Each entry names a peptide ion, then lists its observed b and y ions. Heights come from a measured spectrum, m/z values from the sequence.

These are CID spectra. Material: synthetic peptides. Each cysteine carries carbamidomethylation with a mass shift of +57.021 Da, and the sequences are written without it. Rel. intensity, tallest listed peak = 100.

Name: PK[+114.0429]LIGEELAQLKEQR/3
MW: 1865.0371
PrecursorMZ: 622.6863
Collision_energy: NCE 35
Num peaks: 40
227.14 1 b3++
280.66 2 y4++
283.69 2 b4++
303.18 74 y2
312.20 3 b5++
337.20 9 y5++
340.20 20 b2
376.72 4 b6++
401.23 8 y6++
432.22 47 y3
436.75 25 y7++
441.24 21 b7++
453.28 17 b3
493.29 52 y8++
497.78 25 b8++
533.30 20 b9++
557.81 24 y9++
560.32 76 y4
566.37 31 b4
597.33 16 b10++
650.85 28 y11++
653.87 15 b11++
673.40 67 y5
707.39 45 y12++
717.92 7 b12++
752.43 28 b6
763.93 100 y13++
782.44 54 b13++
801.46 44 y6
846.47 11 b14++
872.49 42 y7
881.47 76 b7
885.00 11 y14++
985.58 8 y8
994.56 20 b8
1065.59 17 b9
1114.62 2 y9
1193.65 11 b10
1300.69 2 y11
1306.74 7 b11

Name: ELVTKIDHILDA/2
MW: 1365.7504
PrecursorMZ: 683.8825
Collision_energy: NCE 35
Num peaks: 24
243.13 30 b2
318.17 7 y3
342.20 15 b3
398.71 12 y7++
400.23 3 b7++
431.25 11 y4
443.25 14 b4
462.76 7 y8++
468.76 11 b8++
513.28 20 y9++
525.30 22 b9++
562.82 84 y10++
568.31 53 y5
571.34 11 b5
581.85 4 b10++
619.36 36 y11++
639.36 14 b11++
796.42 51 y7
799.46 37 b7
924.51 38 y8
936.51 44 b8
1025.56 100 y9
1049.60 36 b9
1124.63 35 y10

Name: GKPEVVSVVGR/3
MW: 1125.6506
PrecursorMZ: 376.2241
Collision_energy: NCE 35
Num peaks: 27
166.11 6 y3++
175.12 5 y1
186.12 24 b2
215.64 12 y4++
232.14 52 y2
256.15 4 b5++
259.16 53 y5++
283.18 3 b3
305.68 82 b6++
308.69 16 y6++
331.21 100 y3
349.20 33 b7++
358.23 15 y7++
398.73 45 b8++
412.22 3 b4
422.75 2 y8++
430.28 26 y4
448.27 44 b9++
471.27 21 y9++
476.78 4 b10++
511.29 42 b5
517.31 94 y5
535.32 3 y10++
610.36 41 b6
616.38 2 y6
697.39 11 b7
796.46 8 b8

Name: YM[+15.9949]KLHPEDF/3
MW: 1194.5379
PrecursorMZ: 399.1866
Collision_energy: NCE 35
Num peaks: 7
166.09 13 y1
281.11 2 y2
345.18 5 b5++
458.22 8 b7++
507.21 11 y4
515.74 58 b8++
516.74 100 y8++

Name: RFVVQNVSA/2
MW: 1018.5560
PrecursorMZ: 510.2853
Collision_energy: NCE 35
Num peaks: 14
177.09 22 y2
276.16 1 y3
372.71 3 b6++
390.20 5 y4
403.25 4 b3
422.25 56 b7++
465.76 100 b8++
502.31 9 b4
518.26 3 y5
617.33 3 y6
630.37 8 b5
744.42 8 b6
843.48 63 b7
930.52 1 b8

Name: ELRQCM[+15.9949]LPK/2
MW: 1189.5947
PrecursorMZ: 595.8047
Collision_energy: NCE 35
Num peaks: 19
243.13 4 b2
244.17 20 y2
332.66 1 y5++
357.25 42 y3
396.69 2 y6++
399.24 2 b3
417.68 4 b6++
474.23 34 b7++
522.75 30 b8++
527.29 2 b4
531.28 62 y8++
664.32 2 y5
687.32 6 b5
792.37 3 y6
834.36 100 b6
947.44 16 b7
948.48 7 y7
1044.50 10 b8
1061.56 2 y8

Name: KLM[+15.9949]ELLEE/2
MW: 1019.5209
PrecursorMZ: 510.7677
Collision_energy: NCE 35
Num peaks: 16
148.06 12 y1
242.19 2 b2
259.64 4 b4++
277.10 27 y2
316.18 1 b5++
372.72 6 b6++
389.22 9 b3
390.19 19 y3
437.24 22 b7++
503.27 6 y4
518.26 4 b4
631.35 27 b5
632.31 16 y5
744.43 91 b6
779.35 2 y6
873.48 100 b7